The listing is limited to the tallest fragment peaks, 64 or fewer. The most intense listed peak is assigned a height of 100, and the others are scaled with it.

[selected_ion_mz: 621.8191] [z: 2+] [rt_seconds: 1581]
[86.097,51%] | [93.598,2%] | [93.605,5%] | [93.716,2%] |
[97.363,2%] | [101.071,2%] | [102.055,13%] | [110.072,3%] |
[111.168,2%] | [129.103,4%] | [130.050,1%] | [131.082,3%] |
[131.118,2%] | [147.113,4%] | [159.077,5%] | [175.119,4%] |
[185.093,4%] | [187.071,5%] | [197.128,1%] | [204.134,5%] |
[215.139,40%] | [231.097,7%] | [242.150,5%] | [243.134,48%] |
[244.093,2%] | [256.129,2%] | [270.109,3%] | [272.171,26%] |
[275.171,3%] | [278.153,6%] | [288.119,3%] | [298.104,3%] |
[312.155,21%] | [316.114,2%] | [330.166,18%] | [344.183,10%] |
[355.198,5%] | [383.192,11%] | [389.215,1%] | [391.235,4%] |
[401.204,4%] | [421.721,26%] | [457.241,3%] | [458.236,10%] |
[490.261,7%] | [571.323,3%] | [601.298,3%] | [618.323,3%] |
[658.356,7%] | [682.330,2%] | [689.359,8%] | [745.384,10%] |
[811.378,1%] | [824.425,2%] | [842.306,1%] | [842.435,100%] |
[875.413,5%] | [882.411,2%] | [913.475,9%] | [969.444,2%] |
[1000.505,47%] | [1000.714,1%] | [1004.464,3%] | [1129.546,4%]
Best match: LESAPSSIGEPR
Reliability: 0.99
Runners-up: none found
Modified residues: none
Calculated mass: 1241.6252 Da
Precursor mass error: -1.2 ppm
Bond coverage: 10 of 11
Protein match: XcbB/CpsF family capsular polysaccharide biosynthesis protein (Pden_5029, A1BC45)
Residues: 145-156
Protein's organism: Paracoccus denitrificans
Marked peaks: 175.119 is y1, 272.171 is y2, 458.236 is y4, 571.323 is y5, 658.356 is y6, 745.384 is y7, 421.721 is y8 2+, 913.475 is y9, 457.241 is y9 2+, 1000.505 is y10, 1129.546 is y11, 243.134 is b2, 330.166 is b3, 401.204 is b4, 312.155 is b3-H2O, 383.192 is b4-H2O, 215.139 is a2, 131.082 is int. SA-CO, 159.077 is int. SA, 185.093 is int. PS, 187.071 is int. GE, 256.129 is int. SAP, 270.109 is int. ESA-H2O, 288.119 is int. ESA, 86.097 is L/I immonium, 102.055 is E immonium
Probably co-isolated: ATTSAEAAMAYR (2+), giving 682.330 is y6, 811.378 is y7, 882.411 is y8, 969.444 is y9

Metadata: The sample is from Paracoccus denitrificans SD1. The sample: material: cells. Proteins were subjected to digestion with trypsin. Acquired on Orbitrap Exploris 480 with HCD.